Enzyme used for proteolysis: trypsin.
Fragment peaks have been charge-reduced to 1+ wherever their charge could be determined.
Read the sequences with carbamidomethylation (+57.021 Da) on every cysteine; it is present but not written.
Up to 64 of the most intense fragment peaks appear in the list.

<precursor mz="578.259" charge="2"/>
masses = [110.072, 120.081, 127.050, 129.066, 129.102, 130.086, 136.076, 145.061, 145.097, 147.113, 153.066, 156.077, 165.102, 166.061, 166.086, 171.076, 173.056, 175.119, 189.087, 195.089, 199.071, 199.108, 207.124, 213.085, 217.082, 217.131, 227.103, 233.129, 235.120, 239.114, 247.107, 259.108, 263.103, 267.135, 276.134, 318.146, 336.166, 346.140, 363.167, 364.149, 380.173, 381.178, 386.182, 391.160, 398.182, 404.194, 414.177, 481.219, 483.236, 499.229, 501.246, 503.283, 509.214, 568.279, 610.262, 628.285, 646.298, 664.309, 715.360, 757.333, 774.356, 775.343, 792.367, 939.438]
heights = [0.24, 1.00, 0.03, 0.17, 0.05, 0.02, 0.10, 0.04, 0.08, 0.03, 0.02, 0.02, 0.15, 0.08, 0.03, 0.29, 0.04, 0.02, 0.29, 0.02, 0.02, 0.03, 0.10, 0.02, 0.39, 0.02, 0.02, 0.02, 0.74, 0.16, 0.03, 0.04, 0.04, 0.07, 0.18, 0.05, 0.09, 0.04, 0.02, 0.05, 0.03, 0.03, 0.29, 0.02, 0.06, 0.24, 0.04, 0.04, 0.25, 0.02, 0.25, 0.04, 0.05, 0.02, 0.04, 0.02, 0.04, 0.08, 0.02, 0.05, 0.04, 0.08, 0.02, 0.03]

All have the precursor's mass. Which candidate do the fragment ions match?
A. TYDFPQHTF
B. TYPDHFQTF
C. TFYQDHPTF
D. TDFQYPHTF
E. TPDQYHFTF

(D)
Matched b and y ions per candidate: 3 for A, 2 for B, 3 for C, 9 for D and 4 for E.

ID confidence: 99%
Peak assignments:
- y1, 166.086
- y2, 267.135
- y3, 404.194
- y4, 501.246
- y5, 664.309
- y6, 792.367
- y7, 939.438
- b2, 217.082
- b3, 364.149
- y3-H2O, 386.182
- y4-H2O, 483.236
- y5-H2O, 646.298
- y6-H2O, 774.356
- y6-NH3, 775.343
- b2-H2O, 199.071
- b3-H2O, 346.140
- a2, 189.087
- internal PH-CO, 207.124
- internal PH, 235.120
- internal HT, 239.114
- internal DF, 263.103
- internal FQ, 276.134
- internal PHT, 336.166
- internal DFQ, 391.160
- internal YPH, 398.182
- internal YPHT, 499.229
- immonium H, 110.072
- immonium F, 120.081
- immonium Y, 136.076